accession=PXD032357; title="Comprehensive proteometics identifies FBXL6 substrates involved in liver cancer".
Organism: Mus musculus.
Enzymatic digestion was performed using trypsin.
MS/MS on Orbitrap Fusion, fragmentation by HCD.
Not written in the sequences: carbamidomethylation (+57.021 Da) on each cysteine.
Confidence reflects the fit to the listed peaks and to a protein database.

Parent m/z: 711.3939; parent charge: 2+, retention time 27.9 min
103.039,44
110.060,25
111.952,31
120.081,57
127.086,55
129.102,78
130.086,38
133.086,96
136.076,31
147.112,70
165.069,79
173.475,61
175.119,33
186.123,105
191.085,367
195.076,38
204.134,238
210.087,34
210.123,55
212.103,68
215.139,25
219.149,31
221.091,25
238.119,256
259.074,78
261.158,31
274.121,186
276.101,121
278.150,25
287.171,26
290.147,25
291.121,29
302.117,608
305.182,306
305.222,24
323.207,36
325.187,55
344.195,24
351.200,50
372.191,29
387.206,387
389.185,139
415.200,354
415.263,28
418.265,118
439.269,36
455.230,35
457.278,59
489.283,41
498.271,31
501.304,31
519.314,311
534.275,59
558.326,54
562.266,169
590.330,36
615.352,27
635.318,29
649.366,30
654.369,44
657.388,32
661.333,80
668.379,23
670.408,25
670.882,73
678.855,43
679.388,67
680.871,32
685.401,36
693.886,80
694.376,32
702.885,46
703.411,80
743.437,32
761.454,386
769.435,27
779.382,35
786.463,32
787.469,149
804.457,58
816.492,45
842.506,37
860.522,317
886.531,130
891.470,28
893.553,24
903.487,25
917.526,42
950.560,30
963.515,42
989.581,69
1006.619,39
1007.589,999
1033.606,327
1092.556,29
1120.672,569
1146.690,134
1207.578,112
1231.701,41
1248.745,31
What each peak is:
* 120.081 = F immonium
* 129.102 = y1-H2O+
* 130.086 = y1-NH3+
* 147.112 = y1+
* 186.123 = y2-H2O+
* 204.134 = y2+
* 215.139 = int(TL)
* 261.158 = int(IF)
* 274.121 = a2+
* 287.171 = y3-H2O+
* 302.117 = b2+
* 305.182 = y3+
* 344.195 = int(K(gg)T)
* 387.206 = a3+
* 415.200 = b3+
* 418.265 = y4+
* 439.269 = int(K(gg)TL-H2O)
* 457.278 = int(K(gg)TL)
* 489.283 = int(FVK(gg))
* 501.304 = y5-H2O+
* 519.314 = y5+
* 534.275 = a4+
* 558.326 = int(K(gg)TLT)
* 562.266 = b4+
* 590.330 = int(FVK(gg)T)
* 661.333 = b5+
* 702.885 = p-NH3++
* 743.437 = y6-H2O+
* 761.454 = y6+
* 842.506 = y7-H2O+
* 860.522 = y7+
* 903.487 = b6+
* 989.581 = y8-H2O+
* 1007.589 = y8+
* 1120.672 = y9+
* 1231.701 = y10-NH3+
* 1248.745 = y10+
Suggested sequence: (ac)-MQIFVK(gg)TLTGK
How sure: 0.99
Runners-up: n/a
PTMs: acetylation on the N-terminus and a diglycine remnant of ubiquitin on K6; Monoisotopic mass: 1420.7748 Da; Intensity explained: 60%; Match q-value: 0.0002